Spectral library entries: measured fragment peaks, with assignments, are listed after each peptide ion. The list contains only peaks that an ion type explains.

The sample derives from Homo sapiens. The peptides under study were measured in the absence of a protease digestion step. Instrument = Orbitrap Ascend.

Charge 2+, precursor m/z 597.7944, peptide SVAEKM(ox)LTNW
<pre>
159.092|51% <imm(W)>
159.113|100% <a2>
187.108|39% <b2>
205.097|22% <y1>
302.114|12% <y2-NH3>
319.140|15% <y2>
662.315|8% <b6>
775.403|12% <b7>
858.439|8% <b8-H2O>
937.446|21% <y7>
944.485|19% <y8-CH4SO>
990.490|18% <b9>
1008.485|62% <y8>
1194.582|79% <prec>
</pre>
Confidence: 0.99